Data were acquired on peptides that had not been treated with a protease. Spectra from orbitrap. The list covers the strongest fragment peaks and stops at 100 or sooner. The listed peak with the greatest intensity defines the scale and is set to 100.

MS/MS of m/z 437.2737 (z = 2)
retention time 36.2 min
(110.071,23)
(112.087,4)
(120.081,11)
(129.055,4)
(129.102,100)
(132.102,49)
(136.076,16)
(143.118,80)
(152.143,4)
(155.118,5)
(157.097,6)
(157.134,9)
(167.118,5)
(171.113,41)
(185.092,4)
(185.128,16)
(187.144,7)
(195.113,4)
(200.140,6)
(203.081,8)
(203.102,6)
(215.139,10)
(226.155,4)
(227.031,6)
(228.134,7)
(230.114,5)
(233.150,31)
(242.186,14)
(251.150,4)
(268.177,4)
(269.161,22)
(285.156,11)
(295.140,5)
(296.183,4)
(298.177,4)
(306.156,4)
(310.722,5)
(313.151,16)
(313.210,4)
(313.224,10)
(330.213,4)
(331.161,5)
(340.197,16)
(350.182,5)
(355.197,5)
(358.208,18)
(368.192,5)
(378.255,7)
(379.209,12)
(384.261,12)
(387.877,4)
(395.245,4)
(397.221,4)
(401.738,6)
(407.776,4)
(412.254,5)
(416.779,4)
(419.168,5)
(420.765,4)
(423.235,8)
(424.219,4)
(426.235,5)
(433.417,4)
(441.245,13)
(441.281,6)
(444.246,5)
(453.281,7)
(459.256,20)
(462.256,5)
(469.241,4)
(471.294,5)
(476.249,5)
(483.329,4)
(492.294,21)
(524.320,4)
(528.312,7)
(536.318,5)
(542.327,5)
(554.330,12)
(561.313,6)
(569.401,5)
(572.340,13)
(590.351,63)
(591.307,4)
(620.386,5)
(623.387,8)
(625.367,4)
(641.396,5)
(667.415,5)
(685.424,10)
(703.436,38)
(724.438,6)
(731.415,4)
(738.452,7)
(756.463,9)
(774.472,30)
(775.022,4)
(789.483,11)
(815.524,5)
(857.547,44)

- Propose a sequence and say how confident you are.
  VAIKAGTTL, probability 99%

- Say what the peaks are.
  - 132.102: y1 +L
- 233.150: y2 +T
- 462.256: y5 +AGT
- 590.351: y6 +K
- 703.436: y7 +I
- 774.472: y8 +A
- 171.113: b2 +VA
- 483.329: b5 +IKA
- 641.396: b7 +GT
- 215.139: y2-H2O
- 444.246: y5-H2O
- 572.340: y6-H2O
- 685.424: y7-H2O
- 756.463: y8-H2O
- 623.387: b7-H2O
- 724.438: b8-H2O
- 143.118: a2
- 230.114: internal AGT
- 313.224: internal AIK
- 331.161: internal AGTT
- 358.208: internal KAGT
- 384.261: internal AIKA

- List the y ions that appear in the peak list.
  y1, y2, y5, y6, y7 and y8.

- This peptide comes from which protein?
  Transmembrane protein 41B (TMEM41B, Q5BJD5), residues 243 to 251.

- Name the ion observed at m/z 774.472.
  The signal at m/z 774.472 is annotated y8: the last 8 residues (AIKAGTTL), charge 1+.

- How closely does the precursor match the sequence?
  Compared with the calculated m/z (437.2738), the error amounts to -0.3 ppm.